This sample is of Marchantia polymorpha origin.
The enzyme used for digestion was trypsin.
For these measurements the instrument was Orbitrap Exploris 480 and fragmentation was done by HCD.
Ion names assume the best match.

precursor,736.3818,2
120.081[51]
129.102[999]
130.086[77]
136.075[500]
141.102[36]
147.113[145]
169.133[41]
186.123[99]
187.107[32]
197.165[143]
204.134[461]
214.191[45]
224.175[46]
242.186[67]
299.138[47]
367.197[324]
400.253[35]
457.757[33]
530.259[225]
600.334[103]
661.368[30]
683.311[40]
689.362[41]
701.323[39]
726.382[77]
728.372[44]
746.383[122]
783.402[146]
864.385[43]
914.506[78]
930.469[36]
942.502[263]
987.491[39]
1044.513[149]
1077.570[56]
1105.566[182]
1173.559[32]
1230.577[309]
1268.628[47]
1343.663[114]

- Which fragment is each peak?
  y_1 +K at 147.11; y_2 +G at 204.13; y_3 +Y at 367.20; y_4 +Y at 530.26; y_6 +PV at 726.38; y_7 +G at 783.40; y_8 +F at 930.47; y_9 +G at 987.49; y_10 +G at 1044.51; y_11 +E at 1173.56; y_12 +G at 1230.58; y_13 +I at 1343.66; b_2 +KI at 242.19; b_7 at 689.36; b_8 +G at 746.38; b_10 +PV at 942.50; b_11 +Y at 1105.57; b_12 +Y at 1268.63; y_1-H2O at 129.10; y_1-NH3 at 130.09; y_2-H2O at 186.12; y_2-NH3 at 187.11; b_2-H2O at 224.18; b_8-H2O at 728.37; a_2 at 214.19; a_7 at 661.37; a_10 at 914.51; a_11 at 1077.57; imm(F) at 120.08; imm(Y) at 136.08

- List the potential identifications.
  KIGEGGFGPVYYGK, 99%

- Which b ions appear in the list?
  b2, b7, b8, b10, b11 and b12.

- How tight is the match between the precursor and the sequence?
  Computed m/z 736.3826, giving -1.1 ppm error.

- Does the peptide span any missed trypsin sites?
  1, on the C-terminal side of K1.

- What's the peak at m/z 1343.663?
  The ion observed at m/z 1343.663 is y_13. It represents the last 13 residues (IGEGGFGPVYYGK), charge 1+.